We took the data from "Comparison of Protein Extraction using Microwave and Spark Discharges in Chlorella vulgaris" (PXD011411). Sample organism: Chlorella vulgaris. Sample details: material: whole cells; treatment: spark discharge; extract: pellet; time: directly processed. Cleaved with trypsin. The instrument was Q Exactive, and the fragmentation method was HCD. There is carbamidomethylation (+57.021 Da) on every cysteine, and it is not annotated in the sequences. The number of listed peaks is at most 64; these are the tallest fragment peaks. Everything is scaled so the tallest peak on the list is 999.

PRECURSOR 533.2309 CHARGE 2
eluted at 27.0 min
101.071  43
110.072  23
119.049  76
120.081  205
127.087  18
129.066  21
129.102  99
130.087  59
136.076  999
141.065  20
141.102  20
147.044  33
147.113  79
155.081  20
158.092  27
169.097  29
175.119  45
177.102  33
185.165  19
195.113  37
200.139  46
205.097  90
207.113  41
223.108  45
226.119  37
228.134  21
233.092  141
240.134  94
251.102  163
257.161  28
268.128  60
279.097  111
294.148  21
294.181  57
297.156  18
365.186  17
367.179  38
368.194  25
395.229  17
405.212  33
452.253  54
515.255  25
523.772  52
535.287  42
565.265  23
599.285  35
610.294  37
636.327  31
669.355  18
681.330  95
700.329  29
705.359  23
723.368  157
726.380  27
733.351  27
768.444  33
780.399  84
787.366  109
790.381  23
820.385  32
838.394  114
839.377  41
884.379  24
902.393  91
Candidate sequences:
  YDSTM[+15.9949]GTFK - 99%
Elemental formula: C46H68N10O17S | Calculated mass: 1064.4485 Da | Bonds covered: 8 of 8 | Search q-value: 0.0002 | Taxon: Chlorella vulgaris | Order not shown by the fragments: none
Fragment ions:
mz,ion
120.081,imm F
129.102,y1-H2O+
130.087,y1-NH3+
136.076,imm Y
147.113,y1+
251.102,a2+
279.097,b2+
294.181,y2+
395.229,y3+
452.253,y4+
535.287,y5-CH4SO+
599.285,y5+
700.329,y6+
723.368,y7-CH4SO+
787.366,y7+
838.394,y8-CH4SO+
884.379,y8-H2O+
902.393,y8+
Probable co-eluting peptide: FGAGPAAEAM[+15.9949]K [z=2] - b2+ 205.097, y2+ 294.148, y3+ 365.186, y5+ 565.265, y7+ 733.351, y8+ 790.381